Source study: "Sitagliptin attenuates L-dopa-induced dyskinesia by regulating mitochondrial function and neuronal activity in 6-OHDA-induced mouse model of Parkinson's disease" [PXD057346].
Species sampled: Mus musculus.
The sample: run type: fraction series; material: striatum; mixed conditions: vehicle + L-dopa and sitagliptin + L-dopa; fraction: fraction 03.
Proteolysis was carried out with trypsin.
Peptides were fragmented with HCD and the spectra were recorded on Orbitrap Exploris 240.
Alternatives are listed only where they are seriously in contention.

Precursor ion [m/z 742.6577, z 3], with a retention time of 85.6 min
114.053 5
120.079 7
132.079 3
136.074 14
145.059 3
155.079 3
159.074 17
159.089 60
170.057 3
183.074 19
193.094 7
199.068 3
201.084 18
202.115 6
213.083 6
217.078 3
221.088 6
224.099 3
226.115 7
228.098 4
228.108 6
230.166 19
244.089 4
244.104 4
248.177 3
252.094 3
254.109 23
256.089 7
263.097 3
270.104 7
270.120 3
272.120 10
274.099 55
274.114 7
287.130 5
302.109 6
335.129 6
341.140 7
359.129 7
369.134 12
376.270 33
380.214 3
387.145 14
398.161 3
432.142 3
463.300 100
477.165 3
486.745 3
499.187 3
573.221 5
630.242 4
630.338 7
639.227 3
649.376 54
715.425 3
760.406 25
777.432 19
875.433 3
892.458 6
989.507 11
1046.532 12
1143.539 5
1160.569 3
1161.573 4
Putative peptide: (ac)-ASADWGYGSENGPDQWSK(tmt) [99%]
PTMs: acetylation on the N-terminus and a TMT 6/10/11-plex tag on K18
Share of listed intensity explained: 88%
Bonds covered: 14 of 17
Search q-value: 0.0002
Protein match: Carbonic anhydrase 1 (Ca1, P13634)
Protein's organism: Mus musculus
Precursor neutral mass: 2224.951 Da
Interpreted peaks:
114.053,b1
136.074,imm(Y)
145.059,GS internal
155.079,GP internal
159.074,SA internal
159.089,imm(W)
183.074,b2-H2O
193.094,GY-CO internal
199.068,SE-H2O internal
201.084,b2
213.083,PD internal
217.078,SE internal
221.088,GY internal
230.166,intact tag
244.089,EN internal
244.104,WG internal
254.109,b3-H2O
256.089,SAD-H2O internal
270.104,GPD internal
272.120,b3
274.099,SAD internal
274.114,WS internal
302.109,DW internal
341.140,PDQ internal
359.129,DWG internal
369.134,b4-H2O
376.270,y1
380.214,y4-H2O++
387.145,b4
398.161,ENGP internal
463.300,y2
486.745,y6-NH3++
573.221,b5
630.242,b6
649.376,y3
760.406,y4-NH3
777.432,y4
875.433,y5-NH3
892.458,y5
989.507,y6
1046.532,y7
1143.539,y8-NH3
1160.569,y8